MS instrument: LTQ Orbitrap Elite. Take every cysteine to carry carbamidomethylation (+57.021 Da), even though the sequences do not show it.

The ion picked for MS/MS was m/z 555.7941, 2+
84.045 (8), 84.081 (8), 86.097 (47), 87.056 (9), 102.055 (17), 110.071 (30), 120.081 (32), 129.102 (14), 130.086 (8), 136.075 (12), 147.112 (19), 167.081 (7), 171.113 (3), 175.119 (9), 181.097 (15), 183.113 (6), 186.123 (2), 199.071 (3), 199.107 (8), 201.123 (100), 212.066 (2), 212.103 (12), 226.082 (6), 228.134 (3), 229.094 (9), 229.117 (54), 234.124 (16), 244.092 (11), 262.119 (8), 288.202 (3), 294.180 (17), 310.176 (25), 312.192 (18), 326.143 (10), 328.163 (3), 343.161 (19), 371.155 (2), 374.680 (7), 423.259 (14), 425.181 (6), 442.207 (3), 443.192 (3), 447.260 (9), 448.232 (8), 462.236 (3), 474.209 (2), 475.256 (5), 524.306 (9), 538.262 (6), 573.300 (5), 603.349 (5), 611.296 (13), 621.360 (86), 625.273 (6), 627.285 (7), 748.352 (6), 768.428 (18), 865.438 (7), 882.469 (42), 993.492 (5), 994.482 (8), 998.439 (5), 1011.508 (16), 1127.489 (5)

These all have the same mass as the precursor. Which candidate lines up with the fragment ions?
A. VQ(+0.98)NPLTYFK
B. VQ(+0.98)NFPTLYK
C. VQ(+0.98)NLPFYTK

Which one? B, VQ(+0.98)NFPTLYK. Compare the matched b and y ions: 7 for A, 10 for B and 7 for C.

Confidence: 0.99
Interpreted peaks: 201.123 [a2], 621.360 [y5], 229.117 [b2], 86.097 [imm. L/I], 882.469 [y7], 120.081 [imm. F], 310.176 [y2], 343.161 [b3], 147.112 [y1], 768.428 [y6], 312.192 [internal PTL], 294.180 [internal PTL-H2O], 234.124 [internal NF-CO], 1011.508 [y8], 181.097 [internal PT-H2O], 129.102 [y1-H2O], 423.259 [y3], 136.075 [imm. Y], 244.092 [internal Q(+0.98)N], 87.056 [imm. N], 524.306 [y4], 994.482 [y8-NH3], 262.119 [internal NF], 199.107 [internal PT], 130.086 [y1-NH3], 84.081 [imm. K-NH3], 865.438 [y7-NH3], 475.256 [internal PTLY], 603.349 [y5-H2O], 993.492 [y8-H2O], 171.113 [internal PT-CO]